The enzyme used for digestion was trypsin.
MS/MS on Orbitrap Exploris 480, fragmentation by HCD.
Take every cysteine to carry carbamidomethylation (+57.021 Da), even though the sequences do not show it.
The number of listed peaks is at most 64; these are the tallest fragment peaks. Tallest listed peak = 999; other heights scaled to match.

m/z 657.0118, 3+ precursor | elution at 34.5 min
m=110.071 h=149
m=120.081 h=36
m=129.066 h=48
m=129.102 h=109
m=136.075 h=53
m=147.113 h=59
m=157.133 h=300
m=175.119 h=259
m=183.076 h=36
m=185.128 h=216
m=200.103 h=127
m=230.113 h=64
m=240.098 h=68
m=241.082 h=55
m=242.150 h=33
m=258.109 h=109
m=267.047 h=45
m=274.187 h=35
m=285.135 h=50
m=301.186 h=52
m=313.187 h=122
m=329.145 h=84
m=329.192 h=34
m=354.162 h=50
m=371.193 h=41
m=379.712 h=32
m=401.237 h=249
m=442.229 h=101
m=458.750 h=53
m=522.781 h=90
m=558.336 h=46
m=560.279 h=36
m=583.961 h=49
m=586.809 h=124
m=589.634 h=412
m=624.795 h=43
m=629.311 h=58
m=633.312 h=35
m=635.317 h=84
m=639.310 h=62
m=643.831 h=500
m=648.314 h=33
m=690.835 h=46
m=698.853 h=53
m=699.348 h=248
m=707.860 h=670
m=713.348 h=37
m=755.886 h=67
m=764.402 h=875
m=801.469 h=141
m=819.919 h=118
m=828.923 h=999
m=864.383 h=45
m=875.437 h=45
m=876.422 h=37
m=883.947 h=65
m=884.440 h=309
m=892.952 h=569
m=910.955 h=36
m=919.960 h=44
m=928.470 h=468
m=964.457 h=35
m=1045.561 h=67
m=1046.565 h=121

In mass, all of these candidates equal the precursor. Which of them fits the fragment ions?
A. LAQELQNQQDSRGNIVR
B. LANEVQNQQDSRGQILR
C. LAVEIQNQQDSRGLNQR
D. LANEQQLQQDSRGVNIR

A, peptide LAQELQNQQDSRGNIVR. Number of matched b and y ions: 17 for A, 4 for B, 4 for C and 10 for D.

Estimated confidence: confident
Annotation: 157.133 [a2], 175.119 [y1], 185.128 [b2], 200.103 [AQ internal], 230.113 [QE-CO internal], 240.098 [QE-H2O internal], 242.150 [LQ internal], 258.109 [QE internal], 274.187 [y2], 313.187 [b3], 329.145 [AQE internal], 371.193 [QEL internal], 401.237 [y7 2+], 442.229 [b4], 458.750 [y8 2+], 522.781 [y9 2+], 558.336 [y5], 586.809 [y10 2+], 635.317 [y11-NH3 2+], 643.831 [y11 2+], 698.853 [y12-H2O 2+], 699.348 [y12-NH3 2+], 707.860 [y12 2+], 755.886 [y13-NH3 2+], 764.402 [y13 2+], 801.469 [y7], 819.919 [y14-H2O 2+], 828.923 [y14 2+], 883.947 [y15-H2O 2+], 884.440 [y15-NH3 2+], 892.952 [y15 2+], 919.960 [y16-NH3 2+], 928.470 [y16 2+]